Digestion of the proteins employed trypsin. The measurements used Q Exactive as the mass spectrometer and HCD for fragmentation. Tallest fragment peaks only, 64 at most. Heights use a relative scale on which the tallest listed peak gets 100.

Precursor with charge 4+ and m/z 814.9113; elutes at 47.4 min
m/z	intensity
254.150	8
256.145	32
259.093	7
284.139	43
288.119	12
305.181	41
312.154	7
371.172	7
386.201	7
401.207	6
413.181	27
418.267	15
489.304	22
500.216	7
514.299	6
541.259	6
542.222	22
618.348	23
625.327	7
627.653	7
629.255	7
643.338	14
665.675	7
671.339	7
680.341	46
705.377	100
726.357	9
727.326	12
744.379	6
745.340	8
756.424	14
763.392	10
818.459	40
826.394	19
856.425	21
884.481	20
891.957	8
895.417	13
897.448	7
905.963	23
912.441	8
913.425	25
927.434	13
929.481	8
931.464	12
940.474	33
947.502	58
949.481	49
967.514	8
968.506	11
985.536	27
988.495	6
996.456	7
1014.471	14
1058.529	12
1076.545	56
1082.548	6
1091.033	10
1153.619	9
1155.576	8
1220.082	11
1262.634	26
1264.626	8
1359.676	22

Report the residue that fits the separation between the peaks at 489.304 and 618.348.
It works out to 129.044, which fits glutamate (E) (residue mass 129.043).

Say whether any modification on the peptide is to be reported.
Yes, it bears deamidation on N14.

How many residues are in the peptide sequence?
30 amino acid residues.

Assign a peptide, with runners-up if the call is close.
LSANKELQTPAKEN[+0.9840]GEVSPWEELSEALSAK
Posterior probability: 0.95

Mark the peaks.
254.150 b3-H2O+, 256.145 internal PW-CO, 259.093 internal EE, 284.139 internal PW, 288.119 internal SEA, 305.181 y3+, 371.172 internal SPW, 386.201 b4+, 413.181 internal PWE, 418.267 y4+, 489.304 y5+, 500.216 internal SPWE, 514.299 b5+, 541.259 internal PAKEN[+0.9840], 542.222 internal PWEE, 618.348 y6+, 625.327 b6-H2O+, 643.338 b6+, 665.675 b19+++, 671.339 y12-H2O++, 680.341 y12++, 705.377 y7+, 756.424 b7+, 763.392 b14++, 818.459 y8+, 856.425 b16++, 884.481 b8+, 897.448 b17-NH3++, 905.963 b17++, 929.481 y9-H2O+, 940.474 b18-H2O++, 947.502 y9+, 949.481 b18++, 967.514 b9-H2O+, 968.506 b9-NH3+, 985.536 b9+, 1058.529 y10-H2O+, 1076.545 y10+, 1082.548 b20-NH3++, 1091.033 b20++, 1153.619 b11+, 1155.576 b21++, 1220.082 b22++, 1262.634 y11+, 1359.676 y12+

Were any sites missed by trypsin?
The missed-cleavage count is 2, with no cut after K5 and K12.

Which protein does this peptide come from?
Coilin (COIL, Q8RWK8), residues 534 to 563.

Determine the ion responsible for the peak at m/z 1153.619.
m/z 1153.619 is identified as b11+, representing the first 11 residues (LSANKELQTPA), charge 1+.

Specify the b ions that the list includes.
b4, b5, b6, b7, b8, b9, b11, b14, b16, b17, b18, b19, b20, b21 and b22.